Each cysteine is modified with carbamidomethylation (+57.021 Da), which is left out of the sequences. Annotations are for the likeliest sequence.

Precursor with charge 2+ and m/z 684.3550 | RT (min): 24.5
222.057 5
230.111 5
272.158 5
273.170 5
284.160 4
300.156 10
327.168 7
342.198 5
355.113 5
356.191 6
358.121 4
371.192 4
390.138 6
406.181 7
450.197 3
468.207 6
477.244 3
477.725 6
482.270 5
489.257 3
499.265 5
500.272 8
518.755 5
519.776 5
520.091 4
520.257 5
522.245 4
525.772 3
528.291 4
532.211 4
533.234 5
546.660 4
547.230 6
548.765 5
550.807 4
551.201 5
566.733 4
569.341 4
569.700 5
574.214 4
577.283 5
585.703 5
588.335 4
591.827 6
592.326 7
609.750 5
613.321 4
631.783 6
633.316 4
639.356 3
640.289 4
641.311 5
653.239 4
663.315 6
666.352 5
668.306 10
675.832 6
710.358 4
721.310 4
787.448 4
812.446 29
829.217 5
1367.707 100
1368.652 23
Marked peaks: 812.446 (y6); 499.265 (y8^2); 300.156 (b3); 371.192 (b4); 525.772 (y9-H2O^2); 468.207 (b5-NH3); 272.158 (a3); 675.832 (prec-NH3^2); 1367.707 (prec)
Proposed sequence: GELANAEPPKWR
P(correct): 0.90
Modifications: none
Calculated monoisotopic mass: 1366.6993 Da
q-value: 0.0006
From protein: Phosphoribosylamine--glycine ligase (purD, Q9ABD2)
Residues: 316-327
Neutral mass: 1366.695 Da
Order not fixed by the main ion series: G1-L3, N5-A6, E7-R12

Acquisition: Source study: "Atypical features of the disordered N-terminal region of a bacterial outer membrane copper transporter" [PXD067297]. Sample source (organism): Caulobacter vibrioides NA1000. Conditions of this sample: strain: NA1000; medium: PYE. Enzyme: trypsin. Measured on timsTOF Pro.